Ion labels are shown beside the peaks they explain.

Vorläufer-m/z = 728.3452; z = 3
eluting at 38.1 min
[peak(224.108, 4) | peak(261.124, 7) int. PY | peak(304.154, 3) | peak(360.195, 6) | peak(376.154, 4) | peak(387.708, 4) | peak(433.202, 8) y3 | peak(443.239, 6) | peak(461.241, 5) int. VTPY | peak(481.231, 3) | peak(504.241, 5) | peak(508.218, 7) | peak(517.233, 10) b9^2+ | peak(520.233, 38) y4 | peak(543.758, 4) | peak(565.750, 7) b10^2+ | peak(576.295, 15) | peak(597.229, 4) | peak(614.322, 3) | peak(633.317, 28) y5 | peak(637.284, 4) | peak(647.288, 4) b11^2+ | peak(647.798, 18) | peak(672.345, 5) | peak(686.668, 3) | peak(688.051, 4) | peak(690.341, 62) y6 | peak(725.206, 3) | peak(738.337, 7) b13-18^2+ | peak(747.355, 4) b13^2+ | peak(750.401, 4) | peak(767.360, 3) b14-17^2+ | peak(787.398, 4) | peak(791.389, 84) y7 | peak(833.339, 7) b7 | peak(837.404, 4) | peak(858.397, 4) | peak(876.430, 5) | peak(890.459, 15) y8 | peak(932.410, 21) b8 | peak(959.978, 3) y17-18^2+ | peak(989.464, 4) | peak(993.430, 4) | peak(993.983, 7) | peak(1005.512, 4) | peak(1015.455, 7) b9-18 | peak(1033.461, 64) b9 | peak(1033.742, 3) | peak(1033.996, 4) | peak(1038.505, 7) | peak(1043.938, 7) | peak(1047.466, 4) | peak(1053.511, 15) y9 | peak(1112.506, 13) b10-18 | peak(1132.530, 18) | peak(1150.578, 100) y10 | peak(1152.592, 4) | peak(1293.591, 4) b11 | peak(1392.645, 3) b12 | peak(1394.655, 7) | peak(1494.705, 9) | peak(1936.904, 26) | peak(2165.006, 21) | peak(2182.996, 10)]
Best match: DMDTVRDVTPYVTGISEER [99%]
Mods: none
Elemental formula: C91H147N25O35S
Calculated monoisotopic mass: 2182.0212 Da

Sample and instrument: In terms of species, the sample is from Flavobacterium johnsoniae. Peptides were produced with trypsin as the protease. Instrument used: timsTOF Pro.